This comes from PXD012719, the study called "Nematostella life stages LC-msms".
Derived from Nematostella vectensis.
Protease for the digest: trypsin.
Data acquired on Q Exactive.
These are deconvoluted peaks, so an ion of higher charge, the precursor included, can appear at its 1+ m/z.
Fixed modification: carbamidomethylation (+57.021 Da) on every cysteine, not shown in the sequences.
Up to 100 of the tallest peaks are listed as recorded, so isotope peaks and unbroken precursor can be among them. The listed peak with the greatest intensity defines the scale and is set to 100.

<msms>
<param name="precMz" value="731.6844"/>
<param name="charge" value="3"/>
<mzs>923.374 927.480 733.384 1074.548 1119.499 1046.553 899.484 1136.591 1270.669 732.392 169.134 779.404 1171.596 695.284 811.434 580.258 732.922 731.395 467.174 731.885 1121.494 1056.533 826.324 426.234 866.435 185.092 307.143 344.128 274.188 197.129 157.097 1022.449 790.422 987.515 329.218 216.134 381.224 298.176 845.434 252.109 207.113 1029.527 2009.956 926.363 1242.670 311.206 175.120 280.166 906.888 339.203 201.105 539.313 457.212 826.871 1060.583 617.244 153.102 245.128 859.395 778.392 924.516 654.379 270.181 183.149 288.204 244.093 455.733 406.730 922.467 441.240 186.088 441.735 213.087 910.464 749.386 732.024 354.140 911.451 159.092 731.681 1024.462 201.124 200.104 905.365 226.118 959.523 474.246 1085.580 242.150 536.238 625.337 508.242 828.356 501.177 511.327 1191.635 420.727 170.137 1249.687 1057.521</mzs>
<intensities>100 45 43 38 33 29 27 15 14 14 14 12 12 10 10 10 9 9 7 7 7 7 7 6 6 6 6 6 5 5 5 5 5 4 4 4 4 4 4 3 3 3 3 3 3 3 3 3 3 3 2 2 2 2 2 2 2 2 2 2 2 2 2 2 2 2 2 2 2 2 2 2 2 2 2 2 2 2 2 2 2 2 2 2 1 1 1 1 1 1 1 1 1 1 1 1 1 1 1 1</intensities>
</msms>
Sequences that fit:
1) SPLQIHNHFPVPMDLCCK - 99%
Modified residues: only the fixed ones
Molecular formula: C96H149N27O26S3
Theoretical neutral mass: 2192.0329 Da
Share of listed intensity explained: 64%
Cleavages seen: 14 of 17
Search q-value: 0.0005
Neutral mass: 2192.031 Da
Marked peaks: 307.143 -> y2+ | 467.174 -> y3+ | 580.258 -> y4+ | 695.284 -> y5+ | 826.324 -> y6+ | 923.374 -> y7+ | 1022.449 -> y8+ | 1119.499 -> y9+ | 185.092 -> b2+ | 298.176 -> b3+ | 426.234 -> b4+ | 539.313 -> b5+ | 790.422 -> b7+ | 927.480 -> b8+ | 1074.548 -> b9+ | 1171.596 -> b10+ | 1270.669 -> b11+ | 905.365 -> y7-H2O+ | 280.166 -> b3-H2O+ | 455.733 -> b8-NH3++ | 1056.533 -> b9-H2O+ | 1057.521 -> b9-NH3+ | 157.097 -> a2+ | 270.181 -> a3+ | 511.327 -> a5+ | 899.484 -> a8+ | 1046.553 -> a9+ | 1242.670 -> a11+ | 731.681 -> parent+++ | 169.134 -> internal PV-CO | 197.129 -> internal PV | 242.150 -> internal LQ | 245.128 -> internal FP | 252.109 -> internal HN | 339.203 -> internal PLQ | 344.128 -> internal PMD | 457.212 -> internal PMDL | 536.238 -> internal HNHF | 617.244 -> internal PMDLC | 170.137 -> internal PV-CO M+1